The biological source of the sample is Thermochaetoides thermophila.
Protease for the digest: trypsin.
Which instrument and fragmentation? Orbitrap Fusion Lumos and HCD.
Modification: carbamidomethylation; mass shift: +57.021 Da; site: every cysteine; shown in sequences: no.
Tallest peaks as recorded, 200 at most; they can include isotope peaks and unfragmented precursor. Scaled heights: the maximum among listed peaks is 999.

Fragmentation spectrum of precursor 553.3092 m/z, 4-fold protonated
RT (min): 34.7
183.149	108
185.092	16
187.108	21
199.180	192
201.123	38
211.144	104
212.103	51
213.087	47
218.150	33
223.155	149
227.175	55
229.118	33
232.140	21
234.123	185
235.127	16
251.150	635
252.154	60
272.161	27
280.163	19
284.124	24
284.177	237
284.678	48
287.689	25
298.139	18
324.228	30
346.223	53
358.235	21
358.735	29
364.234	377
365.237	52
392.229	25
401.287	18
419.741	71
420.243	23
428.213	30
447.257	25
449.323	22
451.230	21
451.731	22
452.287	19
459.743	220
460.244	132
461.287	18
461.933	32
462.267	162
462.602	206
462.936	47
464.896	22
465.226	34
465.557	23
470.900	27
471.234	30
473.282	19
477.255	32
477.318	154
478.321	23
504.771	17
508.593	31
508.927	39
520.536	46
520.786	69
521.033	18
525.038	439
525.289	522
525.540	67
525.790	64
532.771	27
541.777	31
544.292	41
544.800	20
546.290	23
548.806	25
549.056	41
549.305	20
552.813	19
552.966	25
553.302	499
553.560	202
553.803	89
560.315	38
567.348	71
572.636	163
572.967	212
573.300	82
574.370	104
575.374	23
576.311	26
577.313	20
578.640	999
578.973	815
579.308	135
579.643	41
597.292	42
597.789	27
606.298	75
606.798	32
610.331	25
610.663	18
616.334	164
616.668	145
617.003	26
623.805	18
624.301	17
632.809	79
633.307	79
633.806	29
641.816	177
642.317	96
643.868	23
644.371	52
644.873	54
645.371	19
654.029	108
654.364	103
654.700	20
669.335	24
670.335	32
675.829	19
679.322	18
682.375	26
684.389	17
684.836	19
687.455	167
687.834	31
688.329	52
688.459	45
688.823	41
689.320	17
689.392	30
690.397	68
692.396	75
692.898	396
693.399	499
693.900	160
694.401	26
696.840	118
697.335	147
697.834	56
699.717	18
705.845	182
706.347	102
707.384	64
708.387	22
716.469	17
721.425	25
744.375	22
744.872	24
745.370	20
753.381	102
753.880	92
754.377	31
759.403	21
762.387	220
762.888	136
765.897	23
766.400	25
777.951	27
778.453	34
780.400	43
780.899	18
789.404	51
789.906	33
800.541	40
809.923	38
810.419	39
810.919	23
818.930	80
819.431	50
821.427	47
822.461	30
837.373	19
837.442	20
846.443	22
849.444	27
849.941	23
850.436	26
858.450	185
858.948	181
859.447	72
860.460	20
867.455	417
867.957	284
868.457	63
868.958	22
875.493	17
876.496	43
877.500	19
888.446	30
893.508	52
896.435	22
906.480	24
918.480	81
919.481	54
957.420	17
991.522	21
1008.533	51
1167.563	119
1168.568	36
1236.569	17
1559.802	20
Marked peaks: y4+ 567.348, y4++ 284.177, y5+ 682.375, y6++ 419.741, y6+++ 280.163, y7++ 477.255, y8++ 541.777, y9++ 606.298, y10++ 641.816, y10+++ 428.213, y11++ 705.845, y11+++ 470.900, y12++ 762.387, y12+++ 508.593, y13++ 818.930, y13+++ 546.290, y14++ 867.455, y14+++ 578.640, y15+++ 616.334, y16+++ 654.029, y17+++ 699.717, y17++++ 525.038, b2+ 251.150, b3+ 364.234, b4+ 477.318, b5+ 574.370, b5++ 287.689, b6+ 687.455, b7+ 800.541, y8-H2O++ 532.771, y9-H2O++ 597.292, y10-H2O++ 632.809, y10-NH3++ 633.307, y11-H2O++ 696.840, y11-NH3++ 697.335, y12-H2O++ 753.381, y13-H2O++ 809.923, y14-H2O++ 858.450, b3-H2O+ 346.223, a2+ 223.155, a4+ 449.323, precursor-H2O++++ 548.806, precursor-NH3++++ 549.056, IP-CO internal 183.149, LI-CO internal 199.180, IP internal 211.144, LI internal 227.175, LIP internal 324.228, PLLQ internal 452.287, HLIP internal 461.287, b2+ isotope 252.154, y4++ isotope 284.678, b3+ isotope 365.237, y6++ isotope 420.243, y11+++ isotope 471.234, b4+ isotope 478.321, y12+++ isotope 508.927, y17++++ isotope 525.289, y17++++ 2nd isotope 525.540, y17++++ 3rd isotope 525.790, precursor-NH3++++ isotope 549.305, b5+ isotope 575.374, y14+++ isotope 578.973, y14+++ 2nd isotope 579.308, y14+++ 3rd isotope 579.643, y9-H2O++ isotope 597.789, y9++ isotope 606.798, y15+++ isotope 616.668, y15+++ 2nd isotope 617.003, y10-NH3++ isotope 633.806, y10++ isotope 642.317, y16+++ isotope 654.364, y16+++ 2nd isotope 654.700, b6+ isotope 688.459, y11-NH3++ isotope 697.834, y11++ isotope 706.347, y12-H2O++ isotope 753.880, y12-H2O++ 2nd isotope 754.377, y12++ isotope 762.888, y13-H2O++ isotope 810.419, y13-H2O++ 2nd isotope 810.919, y13++ isotope 819.431, y14-H2O++ isotope 858.948, y14-H2O++ 2nd isotope 859.447, y14++ isotope 867.957, y14++ 2nd isotope 868.457, y14++ 3rd isotope 868.958
Peptide matches:
- IHLIPLLQAEEDRDHVRR | 0.99
Intensity explained: 62%; Bond coverage: 14 of 17; Protein match: NADH dehydrogenase [ubiquinone] 1 alpha subcomplex subunit 13 (CTHT_0049240, G0SB83); Position in protein: 65-82; Organism: Chaetomium thermophilum; Precursor neutral mass: 2209.208 Da; Stretches of unproven order: H15-R18